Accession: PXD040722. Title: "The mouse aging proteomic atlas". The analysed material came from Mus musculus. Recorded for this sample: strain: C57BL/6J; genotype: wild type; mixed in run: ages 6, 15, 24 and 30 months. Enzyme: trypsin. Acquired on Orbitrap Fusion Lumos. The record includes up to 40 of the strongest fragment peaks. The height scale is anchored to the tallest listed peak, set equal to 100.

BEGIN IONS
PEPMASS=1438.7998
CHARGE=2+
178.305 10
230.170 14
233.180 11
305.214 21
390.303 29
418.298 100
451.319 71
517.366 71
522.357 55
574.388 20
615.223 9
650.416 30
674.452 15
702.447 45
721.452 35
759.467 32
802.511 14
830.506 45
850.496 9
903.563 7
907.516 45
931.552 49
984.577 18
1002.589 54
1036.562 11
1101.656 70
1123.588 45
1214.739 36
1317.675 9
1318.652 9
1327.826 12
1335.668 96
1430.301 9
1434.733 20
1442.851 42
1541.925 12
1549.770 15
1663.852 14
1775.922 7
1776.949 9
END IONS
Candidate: [TMTpro]-LVGQGATAVLLDVPDSEGEAQAK[TMTpro], firm
Mods: a TMTpro tag on the N-terminus and a TMTpro tag on K23
Elemental formula: C113[13C]14H212N28[15N]4O42
Monoisotopic mass: 2875.5788 Da
Precursor error: +2.2 ppm
Bonds covered: 21 of 22
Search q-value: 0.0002
Protein: 3-hydroxyacyl-CoA dehydrogenase type-2 (Hsd17b10, A2AFQ2)
Residues: 30-52
Protein's organism: Mus musculus
Residues whose order the peaks leave open: P14-D15
Peak labels:
y1 +K[TMTpro] 451.32
y2 +A 522.36
y3 +Q 650.42
y4 +A 721.45
y5 +E 850.50
y6 +G 907.52
y7 +E 1036.56
y8 +S 1123.59
y10 +PD 1335.67
y11 +V 1434.73
y12 +D 1549.77
y14 +LL 1775.92
b1 +[TMTpro]-L 418.30
b2 +V 517.37
b3 +G 574.39
b4 +Q 702.45
b5 +G 759.47
b6 +A 830.51
b7 +T 931.55
b8 +A 1002.59
b9 +V 1101.66
b10 +L 1214.74
b11 +L 1327.83
b12 +D 1442.85
b13 +V 1541.93
y10-NH3 1318.65
b8-H2O 984.58
a1 390.30
a4 674.45
a6 802.51
a7 903.56
PDSEGE internal 615.22
cleaved tag 305.21